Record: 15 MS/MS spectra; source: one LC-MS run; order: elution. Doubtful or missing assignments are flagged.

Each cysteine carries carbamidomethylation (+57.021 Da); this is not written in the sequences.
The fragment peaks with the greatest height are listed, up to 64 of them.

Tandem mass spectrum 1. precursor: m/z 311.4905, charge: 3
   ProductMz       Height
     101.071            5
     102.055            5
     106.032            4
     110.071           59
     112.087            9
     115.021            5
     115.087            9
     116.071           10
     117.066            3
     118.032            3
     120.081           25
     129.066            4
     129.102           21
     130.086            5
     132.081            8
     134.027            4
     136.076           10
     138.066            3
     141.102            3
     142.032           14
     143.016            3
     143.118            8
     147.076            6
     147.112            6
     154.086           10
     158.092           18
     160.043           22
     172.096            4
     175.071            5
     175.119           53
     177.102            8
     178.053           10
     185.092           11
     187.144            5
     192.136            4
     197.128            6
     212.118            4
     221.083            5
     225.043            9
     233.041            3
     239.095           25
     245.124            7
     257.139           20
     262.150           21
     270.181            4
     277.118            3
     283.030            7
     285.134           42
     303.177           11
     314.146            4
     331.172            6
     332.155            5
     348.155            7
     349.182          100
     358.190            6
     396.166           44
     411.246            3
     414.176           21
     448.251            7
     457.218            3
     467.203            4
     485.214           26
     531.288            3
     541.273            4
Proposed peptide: HFEAVSSR [near certain]
Formula: C40H61N13O13 | Theoretical neutral mass: 931.4512 Da | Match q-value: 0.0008
Peaks accounted for: 349.18 y3, 110.07 Imm-H, 175.12 y1, 396.17 b3-H2O, 285.13 b2, 485.21 b4, 120.08 Imm-F, 262.15 y2, 414.18 b3, 257.14 a2, 158.09 y1-NH3, 112.09 Imm-R-NH3, 348.16 internal-FEA, 245.12 y2-NH3, 448.25 y4, 331.17 y3-H2O, 147.08 internal-SS-CO, 175.07 internal-SS, 102.06 Imm-E, 332.16 y3-NH3, 467.20 b4-H2O, 277.12 internal-FE, 457.22 a4

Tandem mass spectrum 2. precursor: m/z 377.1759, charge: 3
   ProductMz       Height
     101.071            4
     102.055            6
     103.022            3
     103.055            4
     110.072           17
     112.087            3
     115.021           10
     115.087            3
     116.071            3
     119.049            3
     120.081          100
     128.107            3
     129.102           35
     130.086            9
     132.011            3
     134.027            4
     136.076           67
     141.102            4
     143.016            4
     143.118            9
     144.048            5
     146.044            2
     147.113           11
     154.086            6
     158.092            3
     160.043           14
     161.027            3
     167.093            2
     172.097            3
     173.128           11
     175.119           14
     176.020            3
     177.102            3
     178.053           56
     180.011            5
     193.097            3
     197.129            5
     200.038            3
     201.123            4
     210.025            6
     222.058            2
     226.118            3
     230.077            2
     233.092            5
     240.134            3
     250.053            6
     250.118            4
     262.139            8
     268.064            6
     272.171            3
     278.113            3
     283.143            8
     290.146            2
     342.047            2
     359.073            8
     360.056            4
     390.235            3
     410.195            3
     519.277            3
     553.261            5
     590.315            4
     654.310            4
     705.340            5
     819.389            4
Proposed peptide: FYNDAEKDK [near certain]
Formula: C50H72N12O18 | Theoretical neutral mass: 1128.5088 Da | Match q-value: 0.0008
Peaks accounted for: 120.08 Imm-F, 136.08 Imm-Y, 129.10 y1-H2O, 147.11 y1, 130.09 y1-NH3, 262.14 y2, 283.14 a2, 102.06 Imm-E, 705.34 y6, 590.32 y5, 250.12 internal-YN-CO, 819.39 y7, 390.24 y3, 519.28 y4, 278.11 internal-YN, 410.20 y7++, 230.08 internal-ND

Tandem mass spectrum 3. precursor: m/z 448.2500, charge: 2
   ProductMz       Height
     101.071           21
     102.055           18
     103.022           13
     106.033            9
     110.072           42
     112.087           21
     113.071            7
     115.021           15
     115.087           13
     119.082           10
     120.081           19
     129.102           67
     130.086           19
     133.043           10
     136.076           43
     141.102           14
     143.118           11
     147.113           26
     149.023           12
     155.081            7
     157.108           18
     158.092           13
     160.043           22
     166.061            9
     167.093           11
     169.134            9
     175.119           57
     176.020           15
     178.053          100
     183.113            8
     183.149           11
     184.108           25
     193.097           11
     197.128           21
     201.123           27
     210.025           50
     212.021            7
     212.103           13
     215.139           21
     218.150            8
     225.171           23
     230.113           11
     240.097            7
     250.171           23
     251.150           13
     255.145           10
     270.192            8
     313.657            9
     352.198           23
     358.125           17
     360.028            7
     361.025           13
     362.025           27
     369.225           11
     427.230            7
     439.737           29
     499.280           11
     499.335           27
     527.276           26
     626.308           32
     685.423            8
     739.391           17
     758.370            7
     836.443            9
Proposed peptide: RLPCPPR [toss-up]; RIPCPPR [toss-up]
Leucine and isoleucine cannot be told apart here.
Peaks accounted for for the leading candidate: 175.12 y1, 626.31 y5, 439.74 parent-NH3++, 527.28 b4, 352.20 y3-NH3, 112.09 Imm-R-NH3, 157.11 y1-H2O, 739.39 y6, 158.09 y1-NH3, 499.28 a4, 369.23 y3, 255.15 y2-NH3, 133.04 Imm-C(cam), 313.66 y5++, 270.19 b2

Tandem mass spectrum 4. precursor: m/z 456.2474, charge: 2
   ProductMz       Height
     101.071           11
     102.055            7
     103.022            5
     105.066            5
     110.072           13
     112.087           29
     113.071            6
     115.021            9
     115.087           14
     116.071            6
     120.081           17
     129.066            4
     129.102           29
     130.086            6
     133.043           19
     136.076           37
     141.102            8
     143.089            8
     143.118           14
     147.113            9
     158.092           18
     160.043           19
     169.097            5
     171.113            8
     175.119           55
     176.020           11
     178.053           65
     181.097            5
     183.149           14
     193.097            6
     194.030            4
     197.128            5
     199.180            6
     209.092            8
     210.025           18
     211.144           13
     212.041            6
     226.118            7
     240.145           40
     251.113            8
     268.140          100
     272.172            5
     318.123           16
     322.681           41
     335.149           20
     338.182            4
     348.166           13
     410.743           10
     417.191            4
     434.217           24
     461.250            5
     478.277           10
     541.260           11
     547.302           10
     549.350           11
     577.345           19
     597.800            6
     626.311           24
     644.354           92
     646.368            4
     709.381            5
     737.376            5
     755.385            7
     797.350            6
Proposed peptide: [-17.0265]-QRPLVCR [near certain]
Formula: C38H66N14O10S | Theoretical neutral mass: 910.4807 Da | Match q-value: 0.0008
Peaks accounted for: 268.14 b2, 644.35 y5, 175.12 y1, 322.68 y5++, 240.15 a2, 112.09 Imm-R-NH3, 434.22 y3, 335.15 y2, 577.35 b5, 133.04 Imm-C(cam), 158.09 y1-NH3, 318.12 y2-NH3, 183.15 internal-PL-CO, 348.17 b3-NH3, 211.14 internal-PL, 549.35 a5, 101.07 Imm-Q, 478.28 b4, 547.30 y4, 251.11 b2-NH3, 737.38 b6, 709.38 a6, 461.25 b4-NH3, 417.19 y3-NH3

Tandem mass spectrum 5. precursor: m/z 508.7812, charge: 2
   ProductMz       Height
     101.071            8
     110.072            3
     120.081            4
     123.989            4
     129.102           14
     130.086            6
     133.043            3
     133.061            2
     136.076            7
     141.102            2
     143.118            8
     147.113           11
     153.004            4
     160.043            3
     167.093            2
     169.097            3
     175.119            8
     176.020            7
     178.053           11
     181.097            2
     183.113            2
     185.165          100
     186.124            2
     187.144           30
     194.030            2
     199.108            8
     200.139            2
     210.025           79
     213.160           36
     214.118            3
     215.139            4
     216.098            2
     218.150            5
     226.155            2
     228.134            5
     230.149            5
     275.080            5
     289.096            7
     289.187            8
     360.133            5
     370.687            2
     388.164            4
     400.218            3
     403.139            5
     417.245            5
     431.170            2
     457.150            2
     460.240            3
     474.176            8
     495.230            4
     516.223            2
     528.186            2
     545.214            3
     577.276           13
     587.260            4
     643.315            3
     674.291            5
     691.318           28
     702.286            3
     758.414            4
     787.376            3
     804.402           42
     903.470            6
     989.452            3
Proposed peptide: LVINCQAAK [near certain]
Formula: C43H77N13O13S | Theoretical neutral mass: 1015.5485 Da | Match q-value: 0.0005
Peaks accounted for: 185.17 a2, 804.40 y7, 213.16 b2, 691.32 y6, 129.10 y1-H2O, 577.28 y5, 147.11 y1, 474.18 internal-NCQA, 289.19 y3, 101.07 Imm-Q, 289.10 internal-CQ, 903.47 y8, 130.09 y1-NH3, 674.29 y6-NH3, 218.15 y2, 403.14 internal-NCQ, 228.13 internal-IN, 275.08 internal-NC, 417.25 y4, 360.13 internal-CQA, 388.16 internal-INC, 133.04 Imm-C(cam), 400.22 y4-NH3, 787.38 y7-NH3, 200.14 y2-H2O, 516.22 internal-INCQ, 431.17 internal-CQAA

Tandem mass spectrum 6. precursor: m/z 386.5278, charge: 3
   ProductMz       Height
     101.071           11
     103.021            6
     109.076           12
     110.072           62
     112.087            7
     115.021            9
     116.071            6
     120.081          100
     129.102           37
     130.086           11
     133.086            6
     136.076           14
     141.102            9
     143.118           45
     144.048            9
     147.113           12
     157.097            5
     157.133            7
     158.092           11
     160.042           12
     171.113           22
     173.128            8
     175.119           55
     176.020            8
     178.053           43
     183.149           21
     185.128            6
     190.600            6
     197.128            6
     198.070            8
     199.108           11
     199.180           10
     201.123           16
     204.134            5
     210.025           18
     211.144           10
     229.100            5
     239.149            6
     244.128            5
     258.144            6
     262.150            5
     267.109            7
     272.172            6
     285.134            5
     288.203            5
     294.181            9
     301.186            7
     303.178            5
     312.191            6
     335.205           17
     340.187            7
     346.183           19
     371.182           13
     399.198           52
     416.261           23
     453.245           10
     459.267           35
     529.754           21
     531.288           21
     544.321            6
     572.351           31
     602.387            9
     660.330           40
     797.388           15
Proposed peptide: VGGFHEDLQR [near certain]
Formula: C50H76N16O16 | Theoretical neutral mass: 1156.5625 Da | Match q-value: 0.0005
Peaks accounted for: 120.08 Imm-F, 110.07 Imm-H, 175.12 y1, 399.20 y6++, 660.33 y5, 129.10 a2, 416.26 y3, 529.75 y9++, 531.29 y4, 797.39 y6, 101.07 Imm-Q, 158.09 y1-NH3, 267.11 internal-HE, 112.09 Imm-R-NH3, 157.10 b2, 285.13 internal-FH, 303.18 y2

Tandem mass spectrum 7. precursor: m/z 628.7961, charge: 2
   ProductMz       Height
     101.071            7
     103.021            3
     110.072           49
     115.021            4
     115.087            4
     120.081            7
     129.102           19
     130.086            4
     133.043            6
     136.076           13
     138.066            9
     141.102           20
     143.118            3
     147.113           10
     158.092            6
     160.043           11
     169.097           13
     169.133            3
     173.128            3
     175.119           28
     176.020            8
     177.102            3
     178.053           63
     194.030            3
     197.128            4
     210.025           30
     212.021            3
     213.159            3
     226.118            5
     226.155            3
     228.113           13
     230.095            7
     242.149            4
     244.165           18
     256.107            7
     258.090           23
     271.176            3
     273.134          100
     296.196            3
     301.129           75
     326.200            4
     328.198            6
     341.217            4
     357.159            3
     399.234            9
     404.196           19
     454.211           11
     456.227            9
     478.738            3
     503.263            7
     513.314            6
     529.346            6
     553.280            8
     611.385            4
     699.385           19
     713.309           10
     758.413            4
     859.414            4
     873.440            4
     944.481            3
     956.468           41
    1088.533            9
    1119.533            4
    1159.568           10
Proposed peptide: HYPCPVVCPK [near certain]
Formula: C56H85N15O14S2 | Theoretical neutral mass: 1255.5842 Da | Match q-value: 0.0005
Peaks accounted for: 273.13 a2, 301.13 b2, 110.07 Imm-H, 956.47 y8, 258.09 internal-PC, 699.39 y6, 404.20 y3, 129.10 y1-H2O, 244.17 y2, 136.08 Imm-Y, 454.21 internal-PCPV, 713.31 internal-PCPVVC, 147.11 y1, 456.23 internal-CPVV, 553.28 internal-PCPVV, 503.26 y4, 230.10 internal-PC-CO, 133.04 Imm-C(cam), 1119.53 y9, 130.09 y1-NH3, 197.13 internal-PV, 859.41 y7, 296.20 internal-PVV, 478.74 y8++, 226.16 y2-H2O, 169.13 internal-PV-CO, 357.16 internal-CPV

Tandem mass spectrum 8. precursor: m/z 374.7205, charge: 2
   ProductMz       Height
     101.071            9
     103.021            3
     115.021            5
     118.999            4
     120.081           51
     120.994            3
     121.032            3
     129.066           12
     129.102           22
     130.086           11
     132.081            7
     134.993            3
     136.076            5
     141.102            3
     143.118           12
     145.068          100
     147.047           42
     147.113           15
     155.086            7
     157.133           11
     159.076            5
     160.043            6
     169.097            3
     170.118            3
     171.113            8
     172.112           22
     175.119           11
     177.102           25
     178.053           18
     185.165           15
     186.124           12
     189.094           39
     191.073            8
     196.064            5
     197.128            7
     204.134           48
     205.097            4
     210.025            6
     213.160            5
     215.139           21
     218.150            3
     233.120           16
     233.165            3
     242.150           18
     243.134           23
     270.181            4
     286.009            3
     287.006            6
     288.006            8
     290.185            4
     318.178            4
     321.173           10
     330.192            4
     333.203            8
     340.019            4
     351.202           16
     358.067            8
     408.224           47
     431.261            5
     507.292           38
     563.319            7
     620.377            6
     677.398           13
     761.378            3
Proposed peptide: AGLVGFGK [near certain]
Formula: C35H57N9O9 | Theoretical neutral mass: 747.4279 Da | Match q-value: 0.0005
Peaks accounted for: 120.08 Imm-F, 204.13 y2, 408.22 y4, 507.29 y5, 129.10 y1-H2O, 242.15 b3, 351.20 y3, 147.11 y1, 677.40 y7, 186.12 y2-H2O, 129.07 b2, 130.09 y1-NH3, 101.07 a2, 620.38 y6, 270.18 internal-GLV

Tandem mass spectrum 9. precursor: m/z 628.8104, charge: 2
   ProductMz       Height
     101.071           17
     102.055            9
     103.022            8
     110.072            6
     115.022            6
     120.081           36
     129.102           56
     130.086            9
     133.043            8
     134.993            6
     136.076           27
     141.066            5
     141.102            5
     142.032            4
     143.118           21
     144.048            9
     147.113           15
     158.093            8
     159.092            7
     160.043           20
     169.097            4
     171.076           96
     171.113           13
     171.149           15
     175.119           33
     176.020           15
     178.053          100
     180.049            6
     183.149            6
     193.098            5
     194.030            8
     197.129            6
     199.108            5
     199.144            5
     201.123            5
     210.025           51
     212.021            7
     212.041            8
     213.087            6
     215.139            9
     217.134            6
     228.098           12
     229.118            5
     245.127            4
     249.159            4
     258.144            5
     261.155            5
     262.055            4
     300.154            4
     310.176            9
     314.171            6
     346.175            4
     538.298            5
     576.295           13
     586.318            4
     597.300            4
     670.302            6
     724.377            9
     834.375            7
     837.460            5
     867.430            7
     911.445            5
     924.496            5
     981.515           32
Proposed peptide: TPFLQSGTDYK [near certain]
Formula: C57H85N13O19 | Theoretical neutral mass: 1255.6085 Da | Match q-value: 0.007
Peaks accounted for: 129.10 y1-H2O, 120.08 Imm-F, 136.08 Imm-Y, 101.07 Imm-Q, 147.11 y1, 171.11 a2, 130.09 y1-NH3, 310.18 y2, 670.30 y6, 199.11 b2, 911.45 y8, 346.18 b3

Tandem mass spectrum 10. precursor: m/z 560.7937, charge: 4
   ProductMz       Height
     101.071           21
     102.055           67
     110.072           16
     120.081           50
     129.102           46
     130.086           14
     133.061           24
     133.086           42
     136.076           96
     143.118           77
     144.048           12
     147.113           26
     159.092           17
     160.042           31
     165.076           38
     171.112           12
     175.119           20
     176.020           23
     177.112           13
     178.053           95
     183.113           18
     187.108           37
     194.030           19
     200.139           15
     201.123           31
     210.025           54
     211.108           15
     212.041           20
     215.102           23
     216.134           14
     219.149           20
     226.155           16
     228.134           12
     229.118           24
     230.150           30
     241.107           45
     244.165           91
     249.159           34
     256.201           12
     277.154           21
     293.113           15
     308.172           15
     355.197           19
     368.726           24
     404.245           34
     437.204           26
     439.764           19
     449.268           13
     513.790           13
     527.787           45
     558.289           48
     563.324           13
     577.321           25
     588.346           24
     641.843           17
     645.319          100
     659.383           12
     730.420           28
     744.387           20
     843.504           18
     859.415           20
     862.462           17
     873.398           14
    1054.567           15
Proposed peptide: AVHKVNLYEVEVDVSGQEPK [near certain]
Formula: C99H158N26O33 | Theoretical neutral mass: 2239.1485 Da | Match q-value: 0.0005
Peaks accounted for: 645.32 y6, 136.08 Imm-Y, 244.17 y2, 143.12 a2, 102.06 Imm-E, 558.29 y5, 129.10 y1-H2O, 527.79 b9++, 187.11 y3++, 147.11 y1, 577.32 b10++, 101.07 Imm-Q, 859.42 y8, 744.39 y7, 355.20 y3-H2O, 641.84 b11++, 110.07 Imm-H, 226.16 y2-H2O, 1054.57 b9, 308.17 b3, 130.09 y1-NH3, 171.11 b2

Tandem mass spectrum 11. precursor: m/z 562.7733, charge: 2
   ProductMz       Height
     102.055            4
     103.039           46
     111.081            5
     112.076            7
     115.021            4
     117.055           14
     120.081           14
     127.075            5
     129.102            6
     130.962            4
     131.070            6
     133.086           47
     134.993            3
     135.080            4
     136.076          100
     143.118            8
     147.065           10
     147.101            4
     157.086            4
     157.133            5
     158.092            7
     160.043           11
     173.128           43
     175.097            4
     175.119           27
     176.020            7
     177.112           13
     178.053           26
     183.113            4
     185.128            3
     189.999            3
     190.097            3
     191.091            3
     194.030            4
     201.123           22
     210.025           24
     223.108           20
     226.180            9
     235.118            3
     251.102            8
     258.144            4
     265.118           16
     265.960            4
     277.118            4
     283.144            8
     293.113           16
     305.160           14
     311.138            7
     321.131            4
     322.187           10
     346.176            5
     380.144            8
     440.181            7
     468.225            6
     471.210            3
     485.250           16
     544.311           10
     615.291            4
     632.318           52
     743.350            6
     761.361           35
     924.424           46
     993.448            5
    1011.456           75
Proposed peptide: ISYEFYFR [near certain]
Formula: C56H73N11O14 | Theoretical neutral mass: 1123.5338 Da | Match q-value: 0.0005
Peaks accounted for: 136.08 Imm-Y, 1011.46 y7, 632.32 y4, 924.42 y6, 173.13 a2, 761.36 y5, 175.12 y1, 201.12 b2, 223.11 internal-SY-CO, 293.11 internal-YE, 485.25 y3, 265.12 internal-YE-CO, 305.16 y2-NH3, 120.08 Imm-F, 322.19 y2, 283.14 internal-FY-CO, 251.10 internal-SY, 380.14 internal-SYE, 311.14 internal-FY, 440.18 internal-YEF, 158.09 y1-NH3, 743.35 y5-H2O, 468.23 y3-NH3, 346.18 b3-H2O, 993.45 y7-H2O, 102.06 Imm-E, 277.12 internal-EF, 183.11 b2-H2O, 615.29 y4-NH3

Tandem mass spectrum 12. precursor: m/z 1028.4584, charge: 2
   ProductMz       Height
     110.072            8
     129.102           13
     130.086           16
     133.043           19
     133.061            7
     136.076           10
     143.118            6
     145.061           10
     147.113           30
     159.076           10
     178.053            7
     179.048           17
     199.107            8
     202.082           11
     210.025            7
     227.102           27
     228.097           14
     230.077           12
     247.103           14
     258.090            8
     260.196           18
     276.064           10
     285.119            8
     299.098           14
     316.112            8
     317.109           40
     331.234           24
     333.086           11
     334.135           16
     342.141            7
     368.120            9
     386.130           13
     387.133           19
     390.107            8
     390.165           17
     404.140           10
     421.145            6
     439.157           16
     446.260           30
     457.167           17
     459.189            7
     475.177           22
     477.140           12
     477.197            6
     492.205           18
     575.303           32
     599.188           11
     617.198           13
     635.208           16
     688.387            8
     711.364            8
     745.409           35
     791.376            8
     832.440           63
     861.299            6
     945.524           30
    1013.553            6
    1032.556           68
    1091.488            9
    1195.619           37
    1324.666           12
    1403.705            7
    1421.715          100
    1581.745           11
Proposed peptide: ASSGGDCPEYSLSGIEDALK [near certain]
Formula: C85H134N22O35S | Theoretical neutral mass: 2054.9103 Da | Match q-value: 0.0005
Peaks accounted for: 1421.72 y13, 1032.56 y10, 832.44 y8, 317.11 internal-SGGD, 1195.62 y11, 745.41 y7, 575.30 y5, 945.52 y9, 147.11 y1, 446.26 y4, 227.10 internal-PE, 331.23 y3, 475.18 b6, 133.04 Imm-C(cam), 387.13 internal-CPE, 260.20 y2, 457.17 b6-H2O, 390.17 internal-PEY, 130.09 y1-NH3, 635.21 b7, 228.10 b3-H2O, 129.10 y1-H2O, 617.20 b7-H2O, 1324.67 y12, 230.08 internal-GGD, 1581.75 y14, 202.08 internal-SGG, 333.09 internal-GDC, 159.08 b2, 145.06 internal-SG, 276.06 internal-DC, 136.08 Imm-Y, 791.38 y14++, 390.11 internal-GGDC, 688.39 y6, 199.11 internal-PE-CO, 285.12 b4-H2O, 711.36 y13++, 258.09 internal-CP, 316.11 internal-EDA, 342.14 b5-H2O, 1403.71 y13-H2O, 477.20 internal-PEYS, 861.30 b9

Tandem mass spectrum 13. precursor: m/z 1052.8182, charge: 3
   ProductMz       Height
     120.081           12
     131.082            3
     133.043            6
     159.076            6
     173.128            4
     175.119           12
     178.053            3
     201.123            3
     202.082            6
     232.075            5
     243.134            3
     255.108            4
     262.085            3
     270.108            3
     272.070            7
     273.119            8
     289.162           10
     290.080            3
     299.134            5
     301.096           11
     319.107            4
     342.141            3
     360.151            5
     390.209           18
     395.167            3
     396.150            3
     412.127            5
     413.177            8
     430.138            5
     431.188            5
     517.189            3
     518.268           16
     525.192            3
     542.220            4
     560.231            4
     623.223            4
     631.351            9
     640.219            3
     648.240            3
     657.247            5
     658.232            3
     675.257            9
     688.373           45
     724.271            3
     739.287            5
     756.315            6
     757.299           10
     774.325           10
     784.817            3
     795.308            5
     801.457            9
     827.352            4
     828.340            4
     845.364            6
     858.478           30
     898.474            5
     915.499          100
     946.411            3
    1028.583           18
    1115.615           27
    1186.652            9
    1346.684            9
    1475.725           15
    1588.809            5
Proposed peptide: SANSAEDVATCSNNFIECASIGGLGLQTNR [near certain]
Formula: C127H206N40O50S2 | Theoretical neutral mass: 3155.4248 Da | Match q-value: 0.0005
Peaks accounted for: 915.50 y9, 688.37 y6, 858.48 y8, 1115.62 y11, 1028.58 y10, 390.21 y3, 518.27 y4, 1475.73 y14, 175.12 y1, 120.08 Imm-F, 301.10 internal-CAS-H2O, 757.30 b8-NH3, 774.33 b8, 289.16 y2, 631.35 y5, 1346.68 y13, 801.46 y7, 675.26 b7, 1186.65 y12, 413.18 b5-H2O, 273.12 b3, 272.07 internal-EC-H2O, 133.04 Imm-C(cam), 202.08 internal-NS, 159.08 b2, 756.32 b8-H2O, 845.36 b9, 360.15 b4, 431.19 b5, 232.08 internal-CA, 898.47 y9-NH3, 1588.81 y15, 657.25 b7-H2O, 319.11 internal-CAS, 560.23 b6, 173.13 internal-SI-CO, 828.34 b9-NH3, 542.22 b6-H2O, 255.11 b3-H2O, 827.35 b9-H2O, 290.08 internal-EC, 131.08 a2, 262.09 internal-TC, 658.23 b7-NH3, 342.14 b4-H2O, 946.41 b10, 243.13 internal-IE, 201.12 internal-SI

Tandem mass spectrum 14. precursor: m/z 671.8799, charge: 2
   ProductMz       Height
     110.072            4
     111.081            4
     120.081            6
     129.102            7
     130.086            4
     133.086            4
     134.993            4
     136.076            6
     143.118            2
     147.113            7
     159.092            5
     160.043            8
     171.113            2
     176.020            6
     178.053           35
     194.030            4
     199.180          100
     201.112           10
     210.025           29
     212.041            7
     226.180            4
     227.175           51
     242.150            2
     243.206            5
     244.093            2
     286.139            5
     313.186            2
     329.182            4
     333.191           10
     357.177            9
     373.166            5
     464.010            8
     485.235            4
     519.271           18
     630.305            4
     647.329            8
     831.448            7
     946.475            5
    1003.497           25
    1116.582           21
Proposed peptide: LIIGDALQWWK [near certain]
Formula: C66H99N15O15 | Theoretical neutral mass: 1341.7445 Da | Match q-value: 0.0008
Peaks accounted for: 199.18 a2, 227.18 b2, 1003.50 y8, 1116.58 y9, 519.27 y3, 333.19 y2, 357.18 internal-IGDA, 647.33 y4, 147.11 y1, 129.10 y1-H2O, 831.45 y6, 373.17 internal-WW, 946.48 y7, 286.14 internal-IGD, 159.09 Imm-W, 630.31 y4-NH3, 130.09 y1-NH3, 244.09 internal-GDA, 242.15 internal-LQ, 313.19 internal-ALQ, 171.11 internal-IG, 143.12 internal-IG-CO

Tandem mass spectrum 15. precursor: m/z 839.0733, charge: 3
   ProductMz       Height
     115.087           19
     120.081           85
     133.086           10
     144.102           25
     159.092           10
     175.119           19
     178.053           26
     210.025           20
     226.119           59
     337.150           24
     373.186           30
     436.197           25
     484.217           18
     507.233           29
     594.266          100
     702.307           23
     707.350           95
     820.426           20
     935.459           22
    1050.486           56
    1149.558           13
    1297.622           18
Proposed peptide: TSTFSELVEPQFVDDIISATCR [very likely]
Formula: C109H171N27O39S | Theoretical neutral mass: 2514.1948 Da | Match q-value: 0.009
Peaks accounted for: 594.27 y5, 707.35 y6, 120.08 Imm-F, 226.12 internal-PQ, 1050.49 y9, 373.19 internal-PQF, 507.23 y4, 436.20 y3, 702.31 internal-PQFVDD, 935.46 y8, 820.43 y7, 175.12 y1, 1149.56 y10

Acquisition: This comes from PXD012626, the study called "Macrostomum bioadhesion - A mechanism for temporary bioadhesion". This sample is of Macrostomum lignano origin. Sample details: strain: DV1; material: adhesive footprints. Cleavage enzyme: trypsin. Instrument: Q Exactive; fragmentation: HCD.